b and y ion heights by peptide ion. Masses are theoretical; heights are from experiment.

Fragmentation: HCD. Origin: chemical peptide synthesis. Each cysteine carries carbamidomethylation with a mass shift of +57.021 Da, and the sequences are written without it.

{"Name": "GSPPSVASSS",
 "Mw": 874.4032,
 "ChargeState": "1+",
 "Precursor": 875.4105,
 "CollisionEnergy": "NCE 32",
 "msms": [[525.27, 8, "b6"], [596.30, 4, "b7"], [634.30, 16, "y7"], [683.34, 2, "b8"], [731.36, 100, "y8"], [770.37, 2, "b9"]]}

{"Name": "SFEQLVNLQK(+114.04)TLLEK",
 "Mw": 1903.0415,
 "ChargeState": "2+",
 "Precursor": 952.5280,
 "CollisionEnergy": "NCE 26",
 "msms": [[147.11, 6, "y1"], [235.11, 9, "b2"], [276.16, 17, "y2"], [364.15, 11, "b3"], [389.24, 19, "y3"], [492.21, 29, "b4"], [502.32, 13, "y4"], [600.85, 2, "y9(2+)"], [603.37, 19, "y5"], [605.29, 45, "b5"], [650.39, 3, "y10(2+)"], [701.87, 1, "b11(2+)"], [704.36, 33, "b6"], [706.93, 4, "y11(2+)"], [770.96, 15, "y12(2+)"], [814.95, 2, "b13(2+)"], [818.40, 9, "b7"], [835.48, 26, "y13(2+)"], [845.51, 21, "y6"], [879.48, 4, "b14(2+)"], [909.01, 4, "y14(2+)"], [931.49, 19, "b8"], [973.57, 33, "y7"], [1059.55, 7, "b9"], [1086.65, 23, "y8"], [1200.69, 100, "y9"], [1299.76, 61, "y10"], [1301.68, 9, "b10"], [1402.73, 2, "b11"], [1412.85, 21, "y11"], [1515.82, 3, "b12"], [1540.91, 4, "y12"], [1628.90, 5, "b13"], [1757.94, 2, "b14"]]}

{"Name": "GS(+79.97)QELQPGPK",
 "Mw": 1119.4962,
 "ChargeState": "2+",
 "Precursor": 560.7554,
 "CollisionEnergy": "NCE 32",
 "msms": [[147.11, 2, "y1"], [244.17, 16, "y2"], [301.19, 10, "y3"], [398.24, 100, "y4"], [526.30, 19, "y5"], [639.38, 42, "y6"], [768.43, 43, "y7"]]}

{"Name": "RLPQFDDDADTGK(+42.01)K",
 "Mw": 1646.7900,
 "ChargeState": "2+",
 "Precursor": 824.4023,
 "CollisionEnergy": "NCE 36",
 "msms": [[147.11, 36, "y1"], [270.19, 28, "b2"], [317.22, 48, "y2"], [374.24, 33, "y3"], [475.29, 57, "y4"], [495.30, 17, "b4"], [590.31, 6, "y5"], [642.37, 8, "b5"], [661.35, 11, "y6"], [757.40, 45, "b6"], [776.38, 9, "y7"], [872.43, 48, "b7"], [891.41, 7, "y8"], [987.45, 81, "b8"], [1006.43, 4, "y9"], [1058.49, 14, "b9"], [1153.50, 4, "y10"], [1173.52, 100, "b10"], [1274.56, 7, "b11"], [1331.59, 43, "b12"], [1378.61, 3, "y12"], [1501.69, 9, "b13"]]}

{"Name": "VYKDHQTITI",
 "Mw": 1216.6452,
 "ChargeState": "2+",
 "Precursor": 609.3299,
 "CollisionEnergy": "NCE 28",
 "msms": [[132.10, 15, "y1"], [233.15, 100, "y2"], [263.14, 18, "b2"], [386.19, 4, "b6(2+)"], [414.22, 4, "y7(2+)"], [436.72, 30, "b7(2+)"], [493.26, 28, "b8(2+)"], [506.26, 4, "b4"], [543.78, 51, "b9(2+)"], [559.80, 15, "y9(2+)"], [643.32, 12, "b5"], [712.40, 4, "y6"], [771.38, 18, "b6"], [827.43, 6, "y7"], [872.43, 24, "b7"], [955.52, 28, "y8"], [985.51, 67, "b8"], [1086.56, 10, "b9"], [1118.58, 7, "y9"]]}

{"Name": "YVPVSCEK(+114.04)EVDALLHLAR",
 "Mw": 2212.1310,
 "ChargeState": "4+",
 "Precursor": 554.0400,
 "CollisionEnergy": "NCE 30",
 "msms": [[175.12, 4, "y1"], [246.16, 4, "y2"], [248.65, 6, "y4(2+)"], [263.14, 19, "b2"], [305.20, 4, "y5(2+)"], [359.24, 9, "y3"], [361.74, 3, "y6(2+)"], [397.26, 9, "y7(2+)"], [454.77, 10, "y8(2+)"], [496.30, 24, "y4"], [504.30, 11, "y9(2+)"], [556.62, 2, "y13(3+)"], [568.82, 9, "y10(2+)"], [585.63, 11, "y14(3+)"], [609.38, 18, "y5"], [618.66, 4, "y15(3+)"], [651.01, 100, "y16(3+)"], [684.03, 1, "y17(3+)"], [689.89, 5, "y11(2+)"], [722.47, 7, "y6"], [754.41, 3, "y12(2+)"], [793.50, 6, "y7"], [834.43, 6, "y13(2+)"], [877.95, 37, "y14(2+)"], [908.53, 12, "y8"], [927.48, 5, "y15(2+)"], [1007.60, 4, "y9"], [1136.64, 3, "y10"]]}

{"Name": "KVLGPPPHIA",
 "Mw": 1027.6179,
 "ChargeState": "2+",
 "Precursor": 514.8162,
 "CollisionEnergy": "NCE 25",
 "msms": [[203.14, 17, "y2"], [228.17, 15, "b2"], [296.69, 4, "b6(2+)"], [341.25, 16, "b3"], [398.28, 10, "b4"], [413.75, 100, "b8(2+)"], [437.25, 5, "y4"], [470.29, 69, "b9(2+)"], [534.30, 8, "y5"], [592.38, 3, "b6"], [631.36, 31, "y6"], [688.38, 39, "y7"], [801.46, 68, "y8"], [826.49, 32, "b8"], [900.53, 30, "y9"]]}

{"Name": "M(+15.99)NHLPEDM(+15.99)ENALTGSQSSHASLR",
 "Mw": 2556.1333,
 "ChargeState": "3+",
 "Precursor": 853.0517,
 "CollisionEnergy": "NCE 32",
 "msms": [[175.12, 10, "y1"], [262.09, 6, "b2"], [288.20, 4, "y2"], [292.17, 3, "y5(2+)"], [375.24, 12, "y3"], [379.20, 3, "y7(2+)"], [399.14, 40, "b3"], [427.18, 3, "b7(2+)"], [443.23, 2, "y8(2+)"], [446.27, 15, "y4"], [486.75, 8, "y9(2+)"], [500.70, 7, "b8(2+)"], [512.23, 49, "b4"], [515.26, 14, "y10(2+)"], [565.22, 6, "b9(2+)"], [565.78, 26, "y11(2+)"], [583.33, 12, "y5"], [622.24, 29, "b10(2+)"], [622.32, 6, "y12(2+)"], [657.76, 66, "b11(2+)"], [670.36, 14, "y6"], [714.30, 3, "b12(2+)"], [714.86, 3, "y14(2+)"], [738.32, 8, "b6"], [757.40, 32, "y7"], [764.82, 5, "b13(2+)"], [852.90, 21, "y16(2+)"], [885.45, 20, "y8"], [910.42, 3, "y17(2+)"], [972.49, 23, "y9"], [1000.39, 6, "b8"], [1023.46, 42, "y19(2+)"], [1029.51, 80, "y10"], [1080.01, 7, "y20(2+)"], [1130.55, 100, "y11"], [1135.48, 3, "b21(2+)"], [1243.64, 25, "y12"], [1314.68, 7, "y13"], [1427.59, 3, "b12"]]}

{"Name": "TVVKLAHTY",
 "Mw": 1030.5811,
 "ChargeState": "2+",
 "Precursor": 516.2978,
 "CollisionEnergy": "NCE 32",
 "msms": [[182.08, 24, "y1"], [201.12, 100, "b2"], [214.65, 16, "b4(2+)"], [283.13, 36, "y2"], [300.19, 8, "b3"], [366.71, 8, "y6(2+)"], [375.24, 18, "b7(2+)"], [416.24, 24, "y7(2+)"], [420.19, 32, "y3"], [425.76, 21, "b8(2+)"], [428.29, 2, "b4"], [465.77, 7, "y8(2+)"], [491.22, 39, "y4"], [541.37, 6, "b5"], [604.31, 46, "y5"], [612.41, 8, "b6"], [732.40, 100, "y6"], [749.47, 18, "b7"], [831.47, 61, "y7"], [850.51, 1, "b8"], [930.54, 2, "y8"]]}